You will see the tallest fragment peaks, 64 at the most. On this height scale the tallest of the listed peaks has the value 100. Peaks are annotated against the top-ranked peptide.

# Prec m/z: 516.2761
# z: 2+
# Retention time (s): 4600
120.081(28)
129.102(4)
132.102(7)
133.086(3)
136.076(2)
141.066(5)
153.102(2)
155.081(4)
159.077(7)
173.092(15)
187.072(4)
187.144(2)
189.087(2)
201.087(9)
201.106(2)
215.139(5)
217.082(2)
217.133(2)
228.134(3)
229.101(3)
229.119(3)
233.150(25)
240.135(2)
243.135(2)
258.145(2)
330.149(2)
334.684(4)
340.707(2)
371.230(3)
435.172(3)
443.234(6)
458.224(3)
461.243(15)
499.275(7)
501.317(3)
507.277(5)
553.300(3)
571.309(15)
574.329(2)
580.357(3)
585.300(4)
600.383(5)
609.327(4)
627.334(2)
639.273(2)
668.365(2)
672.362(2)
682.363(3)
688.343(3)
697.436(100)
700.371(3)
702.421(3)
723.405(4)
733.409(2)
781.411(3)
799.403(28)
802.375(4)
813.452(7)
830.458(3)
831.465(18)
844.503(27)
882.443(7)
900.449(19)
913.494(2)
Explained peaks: b7 at 799.403; y2 at 233.150; b8 at 900.449; y7 at 831.465; b5 at 571.309; a2 at 173.092; y4 at 461.243; b2 at 201.087; b8-H2O at 882.443; y7-H2O at 813.452; y1 at 132.102; y4-H2O at 443.234; y2-H2O at 215.139; b6++ at 334.684; b4 at 458.224; y6 at 702.421; internal PM at 229.101; b5-H2O at 553.300; internal EKL at 371.230; internal PMT at 330.149; internal PM-CO at 201.106; y5 at 574.329; b6 at 668.365; internal EK-H2O at 240.135; internal EK at 258.145
Candidate peptides: {"AEEKLPMTL": 0.99}
PTMs: none
Elemental formula: C45H78N10O15S
Calculated mass: 1030.5369 Da
Explained intensity: 43%
Bonds covered: 7 of 8
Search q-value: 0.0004
Species: Homo sapiens
Precursor neutral mass: 1030.538 Da
Order taken from the database: A1-E2

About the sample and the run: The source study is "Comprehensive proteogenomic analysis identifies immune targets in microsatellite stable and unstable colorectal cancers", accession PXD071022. Origin (species): Homo sapiens. Proteolytic digestion was not part of the sample preparation. The spectra were recorded on Orbitrap Ascend.